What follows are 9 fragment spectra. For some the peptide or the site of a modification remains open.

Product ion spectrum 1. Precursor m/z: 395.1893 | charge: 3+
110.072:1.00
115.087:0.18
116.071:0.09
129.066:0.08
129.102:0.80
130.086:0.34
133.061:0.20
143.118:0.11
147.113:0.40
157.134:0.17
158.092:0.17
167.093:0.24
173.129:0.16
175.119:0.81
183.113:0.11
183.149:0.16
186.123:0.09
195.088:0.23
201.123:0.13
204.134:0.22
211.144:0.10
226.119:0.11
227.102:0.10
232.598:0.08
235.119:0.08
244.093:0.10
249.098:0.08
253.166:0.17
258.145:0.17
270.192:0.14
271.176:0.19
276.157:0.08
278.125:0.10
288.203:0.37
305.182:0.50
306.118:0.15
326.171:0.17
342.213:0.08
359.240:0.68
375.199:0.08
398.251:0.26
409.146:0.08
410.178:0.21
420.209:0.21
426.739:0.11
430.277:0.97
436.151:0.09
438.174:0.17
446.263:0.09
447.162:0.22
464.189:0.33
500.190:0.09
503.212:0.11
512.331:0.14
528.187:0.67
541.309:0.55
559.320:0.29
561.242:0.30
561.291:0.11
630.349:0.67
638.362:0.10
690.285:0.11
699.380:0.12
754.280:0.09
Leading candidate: M(+15.99)EHGGPEAAIR (firm, 99%)
Mass error: +0.8 ppm | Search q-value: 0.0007 | Protein match: Superoxide dismutase [Cu-Zn] (LOC118276181, A0A9E8G712) | Location: 68-78 | Precursor neutral mass: 1182.546 Da | Order taken from the database: M1-G5
Annotated peaks:
110.072:1.00 imm(H)
115.087:0.18 unassigned
116.071:0.09 unassigned
129.066:0.08 unassigned
129.102:0.80 unassigned
130.086:0.34 unassigned
133.061:0.20 unassigned
143.118:0.11 unassigned
147.113:0.40 unassigned
157.134:0.17 unassigned
158.092:0.17 y1-NH3
167.093:0.24 unassigned
173.129:0.16 unassigned
175.119:0.81 y1
183.113:0.11 unassigned
183.149:0.16 unassigned
186.123:0.09 unassigned
195.088:0.23 unassigned
201.123:0.13 unassigned
204.134:0.22 unassigned
211.144:0.10 unassigned
226.119:0.11 unassigned
227.102:0.10 unassigned
232.598:0.08 unassigned
235.119:0.08 unassigned
244.093:0.10 unassigned
249.098:0.08 unassigned
253.166:0.17 unassigned
258.145:0.17 unassigned
270.192:0.14 y2-H2O
271.176:0.19 y2-NH3
276.157:0.08 unassigned
278.125:0.10 unassigned
288.203:0.37 y2
305.182:0.50 unassigned
306.118:0.15 unassigned
326.171:0.17 unassigned
342.213:0.08 y3-NH3
359.240:0.68 y3
375.199:0.08 unassigned
398.251:0.26 unassigned
409.146:0.08 unassigned
410.178:0.21 unassigned
420.209:0.21 unassigned
426.739:0.11 unassigned
430.277:0.97 y4
436.151:0.09 unassigned
438.174:0.17 unassigned
446.263:0.09 unassigned
447.162:0.22 unassigned
464.189:0.33 b5-CH4SO
500.190:0.09 a5
503.212:0.11 unassigned
512.331:0.14 unassigned
528.187:0.67 b5
541.309:0.55 y5-H2O
559.320:0.29 y5
561.242:0.30 b6-CH4SO
561.291:0.11 unassigned
630.349:0.67 unassigned
638.362:0.10 y6-H2O
690.285:0.11 b7-CH4SO
699.380:0.12 unassigned
754.280:0.09 b7

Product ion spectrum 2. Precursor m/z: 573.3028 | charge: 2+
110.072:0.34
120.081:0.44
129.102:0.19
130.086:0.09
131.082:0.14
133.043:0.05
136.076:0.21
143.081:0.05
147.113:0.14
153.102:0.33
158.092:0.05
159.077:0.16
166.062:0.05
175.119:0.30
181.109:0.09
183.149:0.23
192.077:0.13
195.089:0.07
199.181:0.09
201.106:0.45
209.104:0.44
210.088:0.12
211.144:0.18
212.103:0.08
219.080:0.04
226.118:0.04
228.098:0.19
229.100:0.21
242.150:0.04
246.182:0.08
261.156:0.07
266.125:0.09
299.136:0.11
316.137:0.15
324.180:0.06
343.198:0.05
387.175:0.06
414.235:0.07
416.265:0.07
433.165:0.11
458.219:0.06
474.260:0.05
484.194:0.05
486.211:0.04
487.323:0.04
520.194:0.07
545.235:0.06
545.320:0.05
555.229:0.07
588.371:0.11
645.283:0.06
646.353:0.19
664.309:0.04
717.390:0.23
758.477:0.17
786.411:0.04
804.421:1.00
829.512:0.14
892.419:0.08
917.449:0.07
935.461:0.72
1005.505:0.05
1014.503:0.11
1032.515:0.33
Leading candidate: LPMSATEQLR (firm, 99%)
Mass error: +0.0 ppm | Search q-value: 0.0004 | Protein match: Large ribosomal subunit protein mL43 (LOC118279022, A0A2H1V5T7) | Location: 159-168 | Precursor neutral mass: 1144.591 Da | Order taken from the database: T6-E7, Q8-L9
Annotated peaks:
110.072:0.34 unassigned
120.081:0.44 unassigned
129.102:0.19 unassigned
130.086:0.09 unassigned
131.082:0.14 unassigned
133.043:0.05 unassigned
136.076:0.21 unassigned
143.081:0.05 unassigned
147.113:0.14 unassigned
153.102:0.33 unassigned
158.092:0.05 y1-NH3
159.077:0.16 unassigned
166.062:0.05 unassigned
175.119:0.30 y1
181.109:0.09 unassigned
183.149:0.23 a2
192.077:0.13 unassigned
195.089:0.07 unassigned
199.181:0.09 unassigned
201.106:0.45 unassigned
209.104:0.44 unassigned
210.088:0.12 unassigned
211.144:0.18 b2
212.103:0.08 unassigned
219.080:0.04 unassigned
226.118:0.04 unassigned
228.098:0.19 unassigned
229.100:0.21 unassigned
242.150:0.04 unassigned
246.182:0.08 unassigned
261.156:0.07 unassigned
266.125:0.09 unassigned
299.136:0.11 unassigned
316.137:0.15 unassigned
324.180:0.06 unassigned
343.198:0.05 unassigned
387.175:0.06 unassigned
414.235:0.07 unassigned
416.265:0.07 y3
433.165:0.11 unassigned
458.219:0.06 unassigned
474.260:0.05 unassigned
484.194:0.05 unassigned
486.211:0.04 unassigned
487.323:0.04 unassigned
520.194:0.07 unassigned
545.235:0.06 unassigned
545.320:0.05 unassigned
555.229:0.07 unassigned
588.371:0.11 unassigned
645.283:0.06 unassigned
646.353:0.19 y5
664.309:0.04 unassigned
717.390:0.23 y6
758.477:0.17 unassigned
786.411:0.04 y7-H2O
804.421:1.00 y7
829.512:0.14 unassigned
892.419:0.08 unassigned
917.449:0.07 y8-H2O
935.461:0.72 y8
1005.505:0.05 unassigned
1014.503:0.11 y9-H2O
1032.515:0.33 y9

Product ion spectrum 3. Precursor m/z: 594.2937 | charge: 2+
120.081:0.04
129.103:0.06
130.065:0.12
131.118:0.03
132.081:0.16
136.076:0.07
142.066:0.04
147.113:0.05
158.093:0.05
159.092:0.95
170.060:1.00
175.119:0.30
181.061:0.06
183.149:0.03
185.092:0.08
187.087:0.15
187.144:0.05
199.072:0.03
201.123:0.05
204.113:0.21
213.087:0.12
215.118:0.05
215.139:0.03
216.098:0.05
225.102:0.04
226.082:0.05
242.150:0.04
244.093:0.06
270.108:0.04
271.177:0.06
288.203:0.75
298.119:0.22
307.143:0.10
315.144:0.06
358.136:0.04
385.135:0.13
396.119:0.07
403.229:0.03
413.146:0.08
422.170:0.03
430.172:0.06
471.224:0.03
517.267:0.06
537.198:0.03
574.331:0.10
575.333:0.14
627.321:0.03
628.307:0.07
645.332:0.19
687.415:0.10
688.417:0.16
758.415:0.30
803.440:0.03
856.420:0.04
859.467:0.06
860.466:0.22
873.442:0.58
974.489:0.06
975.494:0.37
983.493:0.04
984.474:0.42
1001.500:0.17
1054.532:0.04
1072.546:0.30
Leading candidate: WQDIQNDLR (firm, 99%)
Mass error: -0.2 ppm | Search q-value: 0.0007 | Precursor neutral mass: 1186.573 Da | Order taken from the database: none
Annotated peaks:
120.081:0.04 unassigned
129.103:0.06 unassigned
130.065:0.12 unassigned
131.118:0.03 unassigned
132.081:0.16 unassigned
136.076:0.07 unassigned
142.066:0.04 unassigned
147.113:0.05 unassigned
158.093:0.05 y1-NH3
159.092:0.95 imm(W)
170.060:1.00 unassigned
175.119:0.30 y1
181.061:0.06 unassigned
183.149:0.03 unassigned
185.092:0.08 unassigned
187.087:0.15 unassigned
187.144:0.05 unassigned
199.072:0.03 unassigned
201.123:0.05 unassigned
204.113:0.21 unassigned
213.087:0.12 unassigned
215.118:0.05 unassigned
215.139:0.03 unassigned
216.098:0.05 int(QD-CO)
225.102:0.04 unassigned
226.082:0.05 unassigned
242.150:0.04 int(IQ)
244.093:0.06 int(QD)
270.108:0.04 unassigned
271.177:0.06 y2-NH3
288.203:0.75 y2
298.119:0.22 b2-NH3
307.143:0.10 unassigned
315.144:0.06 b2
358.136:0.04 int(QND)
385.135:0.13 unassigned
396.119:0.07 unassigned
403.229:0.03 y3
413.146:0.08 b3-NH3
422.170:0.03 unassigned
430.172:0.06 b3
471.224:0.03 unassigned
517.267:0.06 y4
537.198:0.03 unassigned
574.331:0.10 unassigned
575.333:0.14 unassigned
627.321:0.03 y5-H2O
628.307:0.07 y5-NH3
645.332:0.19 y5
687.415:0.10 unassigned
688.417:0.16 unassigned
758.415:0.30 y6
803.440:0.03 unassigned
856.420:0.04 y7-NH3
859.467:0.06 unassigned
860.466:0.22 unassigned
873.442:0.58 y7
974.489:0.06 unassigned
975.494:0.37 unassigned
983.493:0.04 y8-H2O
984.474:0.42 y8-NH3
1001.500:0.17 y8
1054.532:0.04 unassigned
1072.546:0.30 unassigned

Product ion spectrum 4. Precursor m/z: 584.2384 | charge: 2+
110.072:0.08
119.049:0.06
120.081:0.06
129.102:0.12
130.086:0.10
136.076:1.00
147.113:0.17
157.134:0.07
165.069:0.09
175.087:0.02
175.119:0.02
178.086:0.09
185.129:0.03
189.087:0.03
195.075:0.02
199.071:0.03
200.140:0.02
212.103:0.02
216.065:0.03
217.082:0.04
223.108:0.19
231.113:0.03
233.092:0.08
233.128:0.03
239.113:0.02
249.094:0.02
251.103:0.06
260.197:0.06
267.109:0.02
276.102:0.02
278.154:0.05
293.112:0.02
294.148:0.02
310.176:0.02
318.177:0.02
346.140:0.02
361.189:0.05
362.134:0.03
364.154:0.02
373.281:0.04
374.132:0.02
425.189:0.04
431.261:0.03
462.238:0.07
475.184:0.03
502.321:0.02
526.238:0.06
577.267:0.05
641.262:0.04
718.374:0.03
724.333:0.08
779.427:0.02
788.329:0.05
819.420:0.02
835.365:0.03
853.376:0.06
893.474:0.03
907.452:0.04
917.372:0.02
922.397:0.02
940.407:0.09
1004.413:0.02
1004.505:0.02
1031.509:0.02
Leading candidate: YSEFDTM(+15.99)MK (fair, 65%); YSEFDTMM(+15.99)K (speculative, 30%)
Same sequence; the site is what is uncertain.
Precursor neutral mass: 1166.462 Da
Annotated peaks under the best match:
110.072:0.08 unassigned
119.049:0.06 unassigned
120.081:0.06 imm(F)
129.102:0.12 y1-H2O
130.086:0.10 y1-NH3
136.076:1.00 imm(Y)
147.113:0.17 y1
157.134:0.07 unassigned
165.069:0.09 unassigned
175.087:0.02 unassigned
175.119:0.02 unassigned
178.086:0.09 unassigned
185.129:0.03 unassigned
189.087:0.03 int(SE-CO)
195.075:0.02 unassigned
199.071:0.03 int(SE-H2O)
200.140:0.02 unassigned
212.103:0.02 unassigned
216.065:0.03 unassigned
217.082:0.04 int(SE)
223.108:0.19 a2
231.113:0.03 unassigned
233.092:0.08 b2-H2O
233.128:0.03 unassigned
239.113:0.02 unassigned
249.094:0.02 unassigned
251.103:0.06 b2
260.197:0.06 unassigned
267.109:0.02 unassigned
276.102:0.02 unassigned
278.154:0.05 y2
293.112:0.02 unassigned
294.148:0.02 unassigned
310.176:0.02 unassigned
318.177:0.02 unassigned
346.140:0.02 int(SEF-H2O)
361.189:0.05 y3-CH4SO
362.134:0.03 b3-H2O
364.154:0.02 int(SEF)
373.281:0.04 unassigned
374.132:0.02 unassigned
425.189:0.04 y3
431.261:0.03 unassigned
462.238:0.07 y4-CH4SO
475.184:0.03 unassigned
502.321:0.02 unassigned
526.238:0.06 y4
577.267:0.05 y5-CH4SO
641.262:0.04 y5
718.374:0.03 unassigned
724.333:0.08 y6-CH4SO
779.427:0.02 unassigned
788.329:0.05 y6
819.420:0.02 unassigned
835.365:0.03 unassigned
853.376:0.06 y7-CH4SO
893.474:0.03 unassigned
907.452:0.04 unassigned
917.372:0.02 y7
922.397:0.02 unassigned
940.407:0.09 y8-CH4SO
1004.413:0.02 y8
1004.505:0.02 unassigned
1031.509:0.02 unassigned

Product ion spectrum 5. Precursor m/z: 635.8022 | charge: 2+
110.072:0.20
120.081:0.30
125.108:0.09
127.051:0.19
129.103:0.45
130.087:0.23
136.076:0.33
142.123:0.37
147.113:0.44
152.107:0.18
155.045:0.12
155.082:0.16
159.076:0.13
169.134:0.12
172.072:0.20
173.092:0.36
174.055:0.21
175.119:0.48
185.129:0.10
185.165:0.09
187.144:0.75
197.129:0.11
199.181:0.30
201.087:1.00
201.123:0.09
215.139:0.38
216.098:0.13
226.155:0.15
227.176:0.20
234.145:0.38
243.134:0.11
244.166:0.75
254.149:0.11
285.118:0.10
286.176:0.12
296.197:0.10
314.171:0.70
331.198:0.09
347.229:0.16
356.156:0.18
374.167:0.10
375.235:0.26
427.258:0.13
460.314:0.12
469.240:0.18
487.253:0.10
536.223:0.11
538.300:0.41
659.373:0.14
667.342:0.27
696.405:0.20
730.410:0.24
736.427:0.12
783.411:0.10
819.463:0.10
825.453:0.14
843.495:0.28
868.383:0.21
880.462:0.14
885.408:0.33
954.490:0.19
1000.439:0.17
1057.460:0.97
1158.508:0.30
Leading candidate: GNTDM(+15.99)FELLSK (good, 90%)
Mass error: -1.0 ppm | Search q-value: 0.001 | Protein match: DNA replication licensing factor MCM3 (LOC118269633, A0A2H1WWS3) | Location: 289-299 | Precursor neutral mass: 1269.590 Da | Order taken from the database: G1-N2, T3-M5, F6-E7
Annotated peaks:
110.072:0.20 unassigned
120.081:0.30 imm(F)
125.108:0.09 unassigned
127.051:0.19 unassigned
129.103:0.45 y1-H2O
130.087:0.23 y1-NH3
136.076:0.33 unassigned
142.123:0.37 unassigned
147.113:0.44 y1
152.107:0.18 unassigned
155.045:0.12 b2-NH3
155.082:0.16 unassigned
159.076:0.13 unassigned
169.134:0.12 unassigned
172.072:0.20 b2
173.092:0.36 unassigned
174.055:0.21 unassigned
175.119:0.48 unassigned
185.129:0.10 unassigned
185.165:0.09 unassigned
187.144:0.75 unassigned
197.129:0.11 unassigned
199.181:0.30 unassigned
201.087:1.00 unassigned
201.123:0.09 unassigned
215.139:0.38 unassigned
216.098:0.13 unassigned
226.155:0.15 unassigned
227.176:0.20 unassigned
234.145:0.38 y2
243.134:0.11 unassigned
244.166:0.75 unassigned
254.149:0.11 unassigned
285.118:0.10 unassigned
286.176:0.12 y5-H2O^2
296.197:0.10 unassigned
314.171:0.70 unassigned
331.198:0.09 unassigned
347.229:0.16 y3
356.156:0.18 unassigned
374.167:0.10 unassigned
375.235:0.26 unassigned
427.258:0.13 unassigned
460.314:0.12 y4
469.240:0.18 unassigned
487.253:0.10 unassigned
536.223:0.11 unassigned
538.300:0.41 unassigned
659.373:0.14 unassigned
667.342:0.27 unassigned
696.405:0.20 unassigned
730.410:0.24 unassigned
736.427:0.12 y6
783.411:0.10 unassigned
819.463:0.10 y7-CH4SO
825.453:0.14 unassigned
843.495:0.28 unassigned
868.383:0.21 unassigned
880.462:0.14 unassigned
885.408:0.33 unassigned
954.490:0.19 unassigned
1000.439:0.17 unassigned
1057.460:0.97 unassigned
1158.508:0.30 unassigned

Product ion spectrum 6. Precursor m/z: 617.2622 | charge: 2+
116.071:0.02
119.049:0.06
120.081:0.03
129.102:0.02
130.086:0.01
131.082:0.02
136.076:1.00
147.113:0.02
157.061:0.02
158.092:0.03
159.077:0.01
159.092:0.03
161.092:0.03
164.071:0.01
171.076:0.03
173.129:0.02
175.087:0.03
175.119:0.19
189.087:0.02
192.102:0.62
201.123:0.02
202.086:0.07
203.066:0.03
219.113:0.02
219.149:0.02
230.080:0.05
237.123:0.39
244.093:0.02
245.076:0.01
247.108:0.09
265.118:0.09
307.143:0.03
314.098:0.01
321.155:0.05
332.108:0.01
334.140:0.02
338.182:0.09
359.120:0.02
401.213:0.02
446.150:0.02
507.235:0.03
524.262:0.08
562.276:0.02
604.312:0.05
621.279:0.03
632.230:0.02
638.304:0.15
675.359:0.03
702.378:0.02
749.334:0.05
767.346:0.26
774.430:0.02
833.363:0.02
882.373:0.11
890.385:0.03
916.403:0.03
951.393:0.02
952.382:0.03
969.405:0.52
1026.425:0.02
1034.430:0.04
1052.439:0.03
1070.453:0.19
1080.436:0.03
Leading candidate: YTSDENWYR (firm, 99%)
Mass error: +0.0 ppm | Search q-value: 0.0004 | Precursor neutral mass: 1232.510 Da | Order taken from the database: none
Annotated peaks:
116.071:0.02 unassigned
119.049:0.06 unassigned
120.081:0.03 unassigned
129.102:0.02 unassigned
130.086:0.01 unassigned
131.082:0.02 unassigned
136.076:1.00 imm(Y)
147.113:0.02 unassigned
157.061:0.02 unassigned
158.092:0.03 y1-NH3
159.077:0.01 unassigned
159.092:0.03 imm(W)
161.092:0.03 int(TS-CO)
164.071:0.01 unassigned
171.076:0.03 int(TS-H2O)
173.129:0.02 unassigned
175.087:0.03 unassigned
175.119:0.19 y1
189.087:0.02 int(TS)
192.102:0.62 unassigned
201.123:0.02 unassigned
202.086:0.07 unassigned
203.066:0.03 int(SD)
219.113:0.02 unassigned
219.149:0.02 unassigned
230.080:0.05 unassigned
237.123:0.39 a2
244.093:0.02 int(EN)
245.076:0.01 int(DE)
247.108:0.09 b2-H2O
265.118:0.09 b2
307.143:0.03 unassigned
314.098:0.01 int(SDE-H2O)
321.155:0.05 y2-NH3
332.108:0.01 int(SDE)
334.140:0.02 b3-H2O
338.182:0.09 y2
359.120:0.02 int(DEN)
401.213:0.02 unassigned
446.150:0.02 int(SDEN)
507.235:0.03 y3-NH3
524.262:0.08 y3
562.276:0.02 unassigned
604.312:0.05 unassigned
621.279:0.03 y4-NH3
632.230:0.02 unassigned
638.304:0.15 y4
675.359:0.03 unassigned
702.378:0.02 unassigned
749.334:0.05 y5-H2O
767.346:0.26 y5
774.430:0.02 unassigned
833.363:0.02 unassigned
882.373:0.11 y6
890.385:0.03 unassigned
916.403:0.03 unassigned
951.393:0.02 y7-H2O
952.382:0.03 y7-NH3
969.405:0.52 y7
1026.425:0.02 unassigned
1034.430:0.04 unassigned
1052.439:0.03 y8-H2O
1070.453:0.19 y8
1080.436:0.03 unassigned

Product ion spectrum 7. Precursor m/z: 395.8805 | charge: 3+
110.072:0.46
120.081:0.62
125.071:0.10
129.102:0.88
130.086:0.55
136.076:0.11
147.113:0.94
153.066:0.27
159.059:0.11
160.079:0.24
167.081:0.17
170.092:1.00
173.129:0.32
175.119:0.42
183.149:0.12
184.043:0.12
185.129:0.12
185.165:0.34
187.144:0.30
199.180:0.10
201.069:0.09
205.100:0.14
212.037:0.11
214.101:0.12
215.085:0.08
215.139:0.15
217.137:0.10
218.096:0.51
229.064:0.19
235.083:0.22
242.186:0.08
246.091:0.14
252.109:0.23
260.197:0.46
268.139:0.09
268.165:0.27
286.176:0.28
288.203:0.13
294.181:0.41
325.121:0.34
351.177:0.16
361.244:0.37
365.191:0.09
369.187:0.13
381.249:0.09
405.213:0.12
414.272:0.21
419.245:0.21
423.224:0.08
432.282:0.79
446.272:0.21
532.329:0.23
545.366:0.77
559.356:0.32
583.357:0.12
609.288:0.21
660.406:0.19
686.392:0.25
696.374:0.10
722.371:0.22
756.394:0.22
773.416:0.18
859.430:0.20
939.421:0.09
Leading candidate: LVNHLADEFK (firm, 99%)
Mass error: +0.6 ppm | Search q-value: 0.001 | Precursor neutral mass: 1184.620 Da | Order taken from the database: L1-N3, A6-D7
Annotated peaks:
110.072:0.46 imm(H)
120.081:0.62 imm(F)
125.071:0.10 unassigned
129.102:0.88 y1-H2O
130.086:0.55 y1-NH3
136.076:0.11 unassigned
147.113:0.94 y1
153.066:0.27 unassigned
159.059:0.11 unassigned
160.079:0.24 unassigned
167.081:0.17 unassigned
170.092:1.00 unassigned
173.129:0.32 unassigned
175.119:0.42 unassigned
183.149:0.12 unassigned
184.043:0.12 unassigned
185.129:0.12 unassigned
185.165:0.34 a2
187.144:0.30 unassigned
199.180:0.10 unassigned
201.069:0.09 unassigned
205.100:0.14 unassigned
212.037:0.11 unassigned
214.101:0.12 unassigned
215.085:0.08 unassigned
215.139:0.15 unassigned
217.137:0.10 unassigned
218.096:0.51 unassigned
229.064:0.19 unassigned
235.083:0.22 unassigned
242.186:0.08 unassigned
246.091:0.14 unassigned
252.109:0.23 unassigned
260.197:0.46 unassigned
268.139:0.09 unassigned
268.165:0.27 unassigned
286.176:0.28 unassigned
288.203:0.13 unassigned
294.181:0.41 y2
325.121:0.34 unassigned
351.177:0.16 int(VNH)
361.244:0.37 unassigned
365.191:0.09 int(NHL)
369.187:0.13 unassigned
381.249:0.09 unassigned
405.213:0.12 y3-H2O
414.272:0.21 unassigned
419.245:0.21 unassigned
423.224:0.08 y3
432.282:0.79 unassigned
446.272:0.21 unassigned
532.329:0.23 unassigned
545.366:0.77 unassigned
559.356:0.32 unassigned
583.357:0.12 unassigned
609.288:0.21 y5
660.406:0.19 unassigned
686.392:0.25 unassigned
696.374:0.10 unassigned
722.371:0.22 y6
756.394:0.22 unassigned
773.416:0.18 unassigned
859.430:0.20 y7
939.421:0.09 unassigned

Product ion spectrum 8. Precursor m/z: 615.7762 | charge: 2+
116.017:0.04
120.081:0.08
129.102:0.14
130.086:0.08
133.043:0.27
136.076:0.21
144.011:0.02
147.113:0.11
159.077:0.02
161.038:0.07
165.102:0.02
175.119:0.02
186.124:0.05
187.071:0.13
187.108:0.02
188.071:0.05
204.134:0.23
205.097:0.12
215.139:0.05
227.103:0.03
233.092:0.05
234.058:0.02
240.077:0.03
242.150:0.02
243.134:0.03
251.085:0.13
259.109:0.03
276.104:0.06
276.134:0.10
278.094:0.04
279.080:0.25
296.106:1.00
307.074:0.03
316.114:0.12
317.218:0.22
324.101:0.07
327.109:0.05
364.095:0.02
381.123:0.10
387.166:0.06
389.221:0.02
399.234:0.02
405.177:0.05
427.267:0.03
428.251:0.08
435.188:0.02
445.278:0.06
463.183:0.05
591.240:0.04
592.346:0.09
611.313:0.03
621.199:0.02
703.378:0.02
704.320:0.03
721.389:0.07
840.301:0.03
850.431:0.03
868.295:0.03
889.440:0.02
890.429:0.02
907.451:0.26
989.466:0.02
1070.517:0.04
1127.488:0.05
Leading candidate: C(+57.02)YGEEFQLGK (firm, 99%)
Mass error: -0.7 ppm | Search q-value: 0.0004 | Precursor neutral mass: 1229.538 Da | Order taken from the database: none
Annotated peaks:
116.017:0.04 unassigned
120.081:0.08 imm(F)
129.102:0.14 y1-H2O
130.086:0.08 y1-NH3
133.043:0.27 a1
136.076:0.21 imm(Y)
144.011:0.02 unassigned
147.113:0.11 y1
159.077:0.02 int(GE-CO)
161.038:0.07 unassigned
165.102:0.02 unassigned
175.119:0.02 unassigned
186.124:0.05 y2-H2O
187.071:0.13 int(GE)
187.108:0.02 y2-NH3
188.071:0.05 unassigned
204.134:0.23 y2
205.097:0.12 unassigned
215.139:0.05 unassigned
227.103:0.03 unassigned
233.092:0.05 unassigned
234.058:0.02 unassigned
240.077:0.03 unassigned
242.150:0.02 int(QL)
243.134:0.03 unassigned
251.085:0.13 unassigned
259.109:0.03 unassigned
276.104:0.06 unassigned
276.134:0.10 int(FQ)
278.094:0.04 unassigned
279.080:0.25 unassigned
296.106:1.00 a2
307.074:0.03 unassigned
316.114:0.12 int(GEE)
317.218:0.22 y3
324.101:0.07 b2
327.109:0.05 unassigned
364.095:0.02 unassigned
381.123:0.10 b3
387.166:0.06 int(EFQ-H2O)
389.221:0.02 int(FQL)
399.234:0.02 unassigned
405.177:0.05 int(EFQ)
427.267:0.03 y4-H2O
428.251:0.08 y4-NH3
435.188:0.02 unassigned
445.278:0.06 y4
463.183:0.05 int(GEEF)
591.240:0.04 unassigned
592.346:0.09 y5
611.313:0.03 unassigned
621.199:0.02 b5-H2O
703.378:0.02 y6-H2O
704.320:0.03 unassigned
721.389:0.07 y6
840.301:0.03 unassigned
850.431:0.03 y7
868.295:0.03 unassigned
889.440:0.02 y8-H2O
890.429:0.02 y8-NH3
907.451:0.26 y8
989.466:0.02 unassigned
1070.517:0.04 y9
1127.488:0.05 unassigned

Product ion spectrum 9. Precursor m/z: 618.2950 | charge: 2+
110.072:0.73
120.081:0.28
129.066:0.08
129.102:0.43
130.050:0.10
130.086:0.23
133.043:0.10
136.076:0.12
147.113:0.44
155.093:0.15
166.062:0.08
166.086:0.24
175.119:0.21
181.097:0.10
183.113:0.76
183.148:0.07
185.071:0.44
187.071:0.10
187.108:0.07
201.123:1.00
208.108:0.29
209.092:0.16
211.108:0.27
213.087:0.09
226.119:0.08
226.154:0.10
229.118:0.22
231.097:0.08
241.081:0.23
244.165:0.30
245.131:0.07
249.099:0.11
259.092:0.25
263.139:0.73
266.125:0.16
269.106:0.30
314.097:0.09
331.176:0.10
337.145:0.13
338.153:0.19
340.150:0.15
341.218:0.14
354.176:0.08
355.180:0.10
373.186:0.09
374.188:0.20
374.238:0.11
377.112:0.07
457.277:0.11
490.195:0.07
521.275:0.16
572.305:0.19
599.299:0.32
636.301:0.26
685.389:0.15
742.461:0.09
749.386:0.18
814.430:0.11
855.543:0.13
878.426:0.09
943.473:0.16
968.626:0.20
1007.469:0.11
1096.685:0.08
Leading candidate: EVEELDM(+15.99)NIK (firm, 99%)
Mass error: +0.3 ppm | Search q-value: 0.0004 | Precursor neutral mass: 1234.575 Da | Order taken from the database: E1-V2, N8-I9
Annotated peaks:
110.072:0.73 unassigned
120.081:0.28 unassigned
129.066:0.08 unassigned
129.102:0.43 y1-H2O
130.050:0.10 unassigned
130.086:0.23 y1-NH3
133.043:0.10 unassigned
136.076:0.12 unassigned
147.113:0.44 y1
155.093:0.15 unassigned
166.062:0.08 unassigned
166.086:0.24 unassigned
175.119:0.21 unassigned
181.097:0.10 unassigned
183.113:0.76 unassigned
183.148:0.07 unassigned
185.071:0.44 unassigned
187.071:0.10 unassigned
187.108:0.07 unassigned
201.123:1.00 a2
208.108:0.29 unassigned
209.092:0.16 unassigned
211.108:0.27 b2-H2O
213.087:0.09 unassigned
226.119:0.08 unassigned
226.154:0.10 unassigned
229.118:0.22 b2
231.097:0.08 unassigned
241.081:0.23 unassigned
244.165:0.30 unassigned
245.131:0.07 unassigned
249.099:0.11 unassigned
259.092:0.25 unassigned
263.139:0.73 unassigned
266.125:0.16 unassigned
269.106:0.30 unassigned
314.097:0.09 unassigned
331.176:0.10 unassigned
337.145:0.13 unassigned
338.153:0.19 unassigned
340.150:0.15 b3-H2O
341.218:0.14 unassigned
354.176:0.08 unassigned
355.180:0.10 unassigned
373.186:0.09 unassigned
374.188:0.20 unassigned
374.238:0.11 y3
377.112:0.07 int(DM(+15.99)N)
457.277:0.11 y4-CH4SO
490.195:0.07 int(LDM(+15.99)N)
521.275:0.16 y4
572.305:0.19 y5-CH4SO
599.299:0.32 unassigned
636.301:0.26 y5
685.389:0.15 y6-CH4SO
742.461:0.09 unassigned
749.386:0.18 y6
814.430:0.11 y7-CH4SO
855.543:0.13 unassigned
878.426:0.09 y7
943.473:0.16 y8-CH4SO
968.626:0.20 unassigned
1007.469:0.11 y8
1096.685:0.08 unassigned

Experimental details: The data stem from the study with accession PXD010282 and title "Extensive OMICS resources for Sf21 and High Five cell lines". Organisms in this study: Spodoptera frugiperda and Trichoplusia ni. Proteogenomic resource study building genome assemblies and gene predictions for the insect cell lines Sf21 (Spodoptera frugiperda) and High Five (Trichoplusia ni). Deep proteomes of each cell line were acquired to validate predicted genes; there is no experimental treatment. The digest was prepared with trypsin. Charge deconvolution was applied to those fragments whose charge was readable.